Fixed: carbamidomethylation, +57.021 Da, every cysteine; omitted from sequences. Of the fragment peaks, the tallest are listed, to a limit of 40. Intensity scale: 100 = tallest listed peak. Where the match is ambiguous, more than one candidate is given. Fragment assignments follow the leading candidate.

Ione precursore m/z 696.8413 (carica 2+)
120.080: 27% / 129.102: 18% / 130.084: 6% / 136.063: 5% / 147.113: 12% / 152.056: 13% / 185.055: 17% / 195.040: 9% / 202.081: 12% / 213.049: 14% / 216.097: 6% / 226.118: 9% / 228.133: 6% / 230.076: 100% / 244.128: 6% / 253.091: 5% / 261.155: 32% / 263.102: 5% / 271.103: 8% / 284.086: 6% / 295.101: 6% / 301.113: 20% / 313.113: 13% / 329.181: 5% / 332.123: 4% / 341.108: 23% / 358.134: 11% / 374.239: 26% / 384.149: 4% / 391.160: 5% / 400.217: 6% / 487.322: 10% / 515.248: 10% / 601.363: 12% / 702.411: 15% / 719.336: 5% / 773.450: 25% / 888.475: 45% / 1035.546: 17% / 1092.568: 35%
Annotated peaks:
y(1)	147.113
y(2)	261.155
y(3)	374.239
y(4)	487.322
y(5)	601.363
y(6)	702.411
y(7)	773.450
y(8)	888.475
y(9)	1035.546
y(10)	1092.568
b(2)	230.076
b(3)	301.113
b(4)	358.134
y(1)-H2O	129.102
y(1)-NH3	130.084
y(2)-NH3	244.128
b(2)-NH3	213.049
b(3)-NH3	284.086
b(4)-NH3	341.108
a(2)	202.081
TN internal	216.097
NI internal	228.133
FD internal	263.102
TNI internal	329.181
AGFD internal	391.160
ATNI internal	400.217
Imm-F	120.080
Peptide call: DNAGFDATNILNK
Match probability: 99%
Modified residues: none | Theoretical neutral mass: 1391.6681 Da | Mass error: -0.0 ppm | Share of listed intensity explained: 82% | Cleavages seen: 11 of 12 | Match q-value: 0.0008 | Source protein: T-complex protein 1 subunit eta (CCT7, Q99832) | Residues: 451-463 | Species: Homo sapiens | Neutral mass: 1391.668 Da | Cleavage: one end was not made by the enzyme | Order taken from the database: D1-N2

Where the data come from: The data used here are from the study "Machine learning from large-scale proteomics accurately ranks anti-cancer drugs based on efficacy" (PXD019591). Source organism: Homo sapiens. Peptides were generated by digestion with trypsin. The peptides were measured on Q Exactive Plus.